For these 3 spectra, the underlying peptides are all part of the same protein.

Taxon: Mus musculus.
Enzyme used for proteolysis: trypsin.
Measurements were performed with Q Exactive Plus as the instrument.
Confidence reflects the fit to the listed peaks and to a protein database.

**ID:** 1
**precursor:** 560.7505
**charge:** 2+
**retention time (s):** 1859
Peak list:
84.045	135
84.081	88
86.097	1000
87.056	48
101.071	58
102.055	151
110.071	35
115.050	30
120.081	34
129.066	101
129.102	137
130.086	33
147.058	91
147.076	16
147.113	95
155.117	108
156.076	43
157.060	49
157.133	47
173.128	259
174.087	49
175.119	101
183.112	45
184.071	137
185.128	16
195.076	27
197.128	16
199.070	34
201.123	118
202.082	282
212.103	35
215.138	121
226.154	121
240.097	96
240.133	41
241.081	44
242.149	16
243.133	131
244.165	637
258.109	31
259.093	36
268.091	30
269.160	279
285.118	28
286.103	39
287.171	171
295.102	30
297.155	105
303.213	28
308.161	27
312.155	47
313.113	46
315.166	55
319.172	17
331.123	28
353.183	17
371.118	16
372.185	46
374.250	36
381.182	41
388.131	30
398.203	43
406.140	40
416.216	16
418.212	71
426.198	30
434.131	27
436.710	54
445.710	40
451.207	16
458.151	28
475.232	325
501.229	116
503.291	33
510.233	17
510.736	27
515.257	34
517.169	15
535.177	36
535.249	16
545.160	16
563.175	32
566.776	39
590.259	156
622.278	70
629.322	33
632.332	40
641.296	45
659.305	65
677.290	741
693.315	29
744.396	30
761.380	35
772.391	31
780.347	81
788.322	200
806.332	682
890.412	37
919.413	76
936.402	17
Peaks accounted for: [(84.045, "imm(E-H2O)"), (84.081, "imm(K-NH3)"), (86.097, "imm(L/I)"), (87.056, "a2+"), (102.055, "imm(E)"), (115.050, "b2+"), (129.102, "y1-H2O+"), (130.086, "y1-NH3+"), (147.113, "y1+"), (173.128, "int. SL-CO"), (174.087, "a3+"), (183.112, "int. SL-H2O"), (184.071, "b3-H2O+"), (201.123, "int. SL"), (202.082, "b3+"), (215.138, "int. LE-CO"), (226.154, "y2-H2O+"), (243.133, "int. LE"), (244.165, "y2+"), (287.171, "a4+"), (297.155, "b4-H2O+"), (315.166, "b4+"), (418.212, "y3+"), (426.198, "b5-H2O+"), (434.131, "int. SDGC[Propionamide]"), (451.207, "y8-H2O++"), (475.232, "y4+"), (590.259, "y5+"), (677.290, "y6+"), (788.322, "y7-H2O+"), (806.332, "y7+"), (919.413, "y8+")]
Candidate: GGSLESDGC[Propionamide]PK (high)

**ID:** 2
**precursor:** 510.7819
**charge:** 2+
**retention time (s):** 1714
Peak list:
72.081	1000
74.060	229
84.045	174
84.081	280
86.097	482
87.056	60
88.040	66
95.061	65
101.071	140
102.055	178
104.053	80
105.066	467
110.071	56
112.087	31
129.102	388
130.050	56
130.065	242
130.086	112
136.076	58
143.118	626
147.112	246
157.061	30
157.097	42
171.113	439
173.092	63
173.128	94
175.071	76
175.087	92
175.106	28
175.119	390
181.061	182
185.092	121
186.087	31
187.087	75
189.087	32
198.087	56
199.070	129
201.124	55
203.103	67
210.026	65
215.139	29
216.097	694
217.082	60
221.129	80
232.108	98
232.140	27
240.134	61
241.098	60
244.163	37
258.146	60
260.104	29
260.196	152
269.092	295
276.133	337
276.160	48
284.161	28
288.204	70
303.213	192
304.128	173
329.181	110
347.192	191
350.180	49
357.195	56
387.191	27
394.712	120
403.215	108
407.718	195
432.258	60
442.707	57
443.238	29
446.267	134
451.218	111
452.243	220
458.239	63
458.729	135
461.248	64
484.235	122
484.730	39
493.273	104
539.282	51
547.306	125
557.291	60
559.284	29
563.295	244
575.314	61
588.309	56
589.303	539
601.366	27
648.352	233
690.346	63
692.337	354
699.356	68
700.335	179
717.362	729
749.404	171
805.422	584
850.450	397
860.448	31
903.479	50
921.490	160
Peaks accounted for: [(72.081, "imm(V)"), (74.060, "imm(T)"), (84.045, "imm(E-H2O)"), (84.081, "imm(K-NH3)"), (102.055, "imm(E)"), (129.102, "y1-H2O+"), (130.086, "y1-NH3+"), (143.118, "a2+"), (147.112, "y1+"), (171.113, "b2+"), (244.163, "a3+"), (258.146, "y2-H2O+"), (276.160, "y2+"), (329.181, "y3-H2O+"), (347.192, "y3+"), (403.215, "int. TTTV"), (446.267, "y4+"), (452.243, "y9-H2O++"), (461.248, "y9++"), (547.306, "y5+"), (557.291, "b6-H2O+"), (648.352, "y6+"), (749.404, "y7+"), (850.450, "y8+"), (903.479, "y9-H2O+"), (921.490, "y9+")]
Candidate: VATTTTVAEK (very high)

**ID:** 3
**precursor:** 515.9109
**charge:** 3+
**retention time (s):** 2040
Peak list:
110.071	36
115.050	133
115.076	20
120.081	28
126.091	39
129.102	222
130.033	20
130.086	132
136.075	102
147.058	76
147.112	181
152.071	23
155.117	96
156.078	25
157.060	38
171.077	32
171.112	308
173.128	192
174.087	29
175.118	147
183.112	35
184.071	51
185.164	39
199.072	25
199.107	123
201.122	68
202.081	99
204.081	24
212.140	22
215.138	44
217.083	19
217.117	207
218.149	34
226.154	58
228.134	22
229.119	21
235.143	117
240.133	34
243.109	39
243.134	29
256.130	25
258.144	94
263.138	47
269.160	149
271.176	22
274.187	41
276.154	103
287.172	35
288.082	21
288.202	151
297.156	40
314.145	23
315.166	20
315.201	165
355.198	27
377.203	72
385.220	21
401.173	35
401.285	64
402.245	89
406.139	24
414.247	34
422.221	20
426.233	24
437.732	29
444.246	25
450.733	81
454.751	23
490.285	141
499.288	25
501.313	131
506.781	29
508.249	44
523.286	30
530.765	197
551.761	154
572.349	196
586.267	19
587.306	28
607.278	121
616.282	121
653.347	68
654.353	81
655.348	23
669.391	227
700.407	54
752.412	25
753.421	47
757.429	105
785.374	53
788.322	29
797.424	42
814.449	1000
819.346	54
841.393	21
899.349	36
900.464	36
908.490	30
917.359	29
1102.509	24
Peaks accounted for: [(115.050, "b2+"), (129.102, "y1-H2O+"), (130.086, "y1-NH3+"), (147.112, "y1+"), (174.087, "a3+"), (184.071, "b3-H2O+"), (201.122, "y2-NH3+"), (202.081, "b3+"), (218.149, "y2+"), (240.133, "int. GSL-H2O"), (258.144, "int. GSL"), (287.172, "a4+"), (297.156, "b4-H2O+"), (315.166, "b4+"), (315.201, "y3+"), (355.198, "int. PKE"), (422.221, "y7++"), (426.233, "y4-H2O+"), (444.246, "y4+"), (450.733, "y8++"), (508.249, "y9++"), (523.286, "int. PKEPA"), (551.761, "y10++"), (607.278, "y11-H2O++"), (616.282, "y11++"), (669.391, "y6+"), (900.464, "y8+"), (1102.509, "y10+")]
Candidate: GGSLESDGC[Propionamide]PKEPAK (high)

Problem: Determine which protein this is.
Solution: Methyl-CpG-binding protein 2 (Mecp2, Q9Z2D6).

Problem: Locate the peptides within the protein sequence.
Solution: GGSLESDGCPK (419-429), GGSLESDGCPKEPAK (419-433), VATTTTVAEK (438-447).

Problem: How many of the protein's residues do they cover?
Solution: A total of 25 of 484 residues (5%).